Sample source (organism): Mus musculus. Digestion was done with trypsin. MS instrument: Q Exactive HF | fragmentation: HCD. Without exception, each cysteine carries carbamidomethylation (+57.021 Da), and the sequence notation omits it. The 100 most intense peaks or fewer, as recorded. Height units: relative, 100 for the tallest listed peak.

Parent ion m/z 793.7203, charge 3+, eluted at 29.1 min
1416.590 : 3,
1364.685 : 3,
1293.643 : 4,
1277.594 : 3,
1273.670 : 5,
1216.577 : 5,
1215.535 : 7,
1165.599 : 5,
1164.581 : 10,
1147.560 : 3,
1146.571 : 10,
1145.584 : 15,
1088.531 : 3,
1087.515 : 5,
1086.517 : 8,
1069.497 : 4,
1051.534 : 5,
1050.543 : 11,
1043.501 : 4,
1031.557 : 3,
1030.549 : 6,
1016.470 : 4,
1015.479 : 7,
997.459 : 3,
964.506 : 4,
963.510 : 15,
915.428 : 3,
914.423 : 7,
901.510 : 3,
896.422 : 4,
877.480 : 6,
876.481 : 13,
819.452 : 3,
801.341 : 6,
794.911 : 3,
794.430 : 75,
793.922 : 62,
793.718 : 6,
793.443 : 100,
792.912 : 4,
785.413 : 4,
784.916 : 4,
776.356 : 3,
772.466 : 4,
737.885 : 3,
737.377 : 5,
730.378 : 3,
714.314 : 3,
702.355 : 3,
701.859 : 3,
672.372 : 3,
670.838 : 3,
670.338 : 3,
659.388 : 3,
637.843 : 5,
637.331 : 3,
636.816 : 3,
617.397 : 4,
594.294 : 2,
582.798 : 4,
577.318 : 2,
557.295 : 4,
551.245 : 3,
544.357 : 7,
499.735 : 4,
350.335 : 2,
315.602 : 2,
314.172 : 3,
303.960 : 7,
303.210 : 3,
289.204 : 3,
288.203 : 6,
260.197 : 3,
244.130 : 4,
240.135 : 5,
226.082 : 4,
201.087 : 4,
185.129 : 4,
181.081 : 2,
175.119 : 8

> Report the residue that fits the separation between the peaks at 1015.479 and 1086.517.
The spacing of 71.038 matches alanine (A), whose residue mass is 71.037.

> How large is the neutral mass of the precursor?
Applying (m/z − 1.00728) × 3 yields 2378.139 Da.

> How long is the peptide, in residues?
Length: 22 residues.

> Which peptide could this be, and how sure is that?
KDSGYYSLTAENSSGSDTQKIK, probability 90%

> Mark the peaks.
963.510,y9
876.481,y8
1050.543,y10
1164.581,y11
1146.571,y11-H2O
1086.517,b10
914.423,b8
1215.535,b11
1015.479,b9
801.341,b7
877.480,y8 isotope
793.718,prec^3+
1087.515,b10 isotope
1293.643,y12
964.506,y9 isotope
617.397,y5
499.735,b9-NH3^2+
896.422,b8-H2O
582.798,y11^2+
201.087,internal AE
1069.497,b10-NH3
244.130,b2
997.459,b9-H2O
260.197,y2
1364.685,y13
1147.560,y11-NH3
915.428,b8 isotope
714.314,b6
551.245,b5
819.452,y7
Probable second peptide in the scan: IAEKDEEIDQLKR/2 at m/z 793.93, with y1 175.119, b2 185.129, b3 314.172, y4 544.357, b5 557.295, y5 659.388, y6 772.466, y7 901.510, y8 1030.549, y9 1145.584, y10 1273.670